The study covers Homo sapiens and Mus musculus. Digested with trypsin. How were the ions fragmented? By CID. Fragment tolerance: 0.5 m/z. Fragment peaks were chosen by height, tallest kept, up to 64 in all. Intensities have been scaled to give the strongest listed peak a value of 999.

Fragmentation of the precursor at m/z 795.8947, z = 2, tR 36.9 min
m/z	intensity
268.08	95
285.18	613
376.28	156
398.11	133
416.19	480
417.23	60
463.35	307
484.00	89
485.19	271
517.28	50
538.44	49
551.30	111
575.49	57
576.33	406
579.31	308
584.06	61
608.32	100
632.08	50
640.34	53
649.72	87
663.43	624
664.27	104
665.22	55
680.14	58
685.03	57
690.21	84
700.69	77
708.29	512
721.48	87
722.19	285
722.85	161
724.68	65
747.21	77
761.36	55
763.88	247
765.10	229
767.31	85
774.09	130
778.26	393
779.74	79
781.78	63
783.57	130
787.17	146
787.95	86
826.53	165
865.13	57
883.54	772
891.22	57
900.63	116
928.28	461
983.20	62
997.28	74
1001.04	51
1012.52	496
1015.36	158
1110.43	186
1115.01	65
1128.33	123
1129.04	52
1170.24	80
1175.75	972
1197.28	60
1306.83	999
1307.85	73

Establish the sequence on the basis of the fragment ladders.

Precursor neutral mass is 1589.775 Da (m/z 795.8947, charge state 2+).

The y ions, taken from the C-terminus, build up from water plus a proton (19.018):
y1 376.28: +357.26 = K(+229.16)
y2 463.35: +87.07 = S
y3 576.33: +112.98 = L/I
y4 663.43: +87.10 = S
y5 826.53: +163.10 = Y
y6 883.54: +57.01 = G
y7 1012.52: +128.98 = E
y8 1175.75: +163.23 = Y
y9 1306.83: +131.08 = M
Beyond the last y ion, up to the whole peptide (MH+): 283.95 = a mass that would fit F + H, or H + M(+15.99), or Q + R

Reading the b ions from the N-terminus, with a proton (1.007) as the start:
b2 285.18: +284.17 = a mass that would fit F + H, or H + M(+15.99), or Q + R
b3 416.19: +131.01 = M
b4 579.31: +163.12 = Y
b5 708.29: +128.98 = E
b7 928.28: +219.99 = a mass that would fit G + Y
b8 1015.36: +87.08 = S
Spacing between the final b ion and MH+ minus water: 557.41 = unidentified residues

These singly charged ions give only part of the sequence: <gap 284.17>MYEGYSLSK[+229.1629]. Mass does not tell L from I, so L stands for either.

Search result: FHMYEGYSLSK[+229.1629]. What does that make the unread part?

Gap 284.17 -> FH (284.127)
Its calculated mass is 1589.775 Da, and the precursor gives 1589.775.

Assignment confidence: 0.99
Ion assignments:
1306.83 → y9
1175.75 → y8
883.54 → y6
663.43 → y4
285.18 → b2
708.29 → b5
1012.52 → y7
416.19 → b3
928.28 → b7
576.33 → y3
579.31 → b4
463.35 → y2
1110.43 → b9-H2O
826.53 → y5
722.85 → y10²⁺
1015.36 → b8
376.28 → y1
787.17 → p-H2O²⁺
398.11 → b3-H2O
551.30 → a4
664.27 → y4 M+1
608.32 → b10²⁺
268.08 → b2-NH3
690.21 → b5-H2O
747.21 → b6-H2O
997.28 → b8-H2O
1307.85 → y9 M+1
417.23 → b3 M+1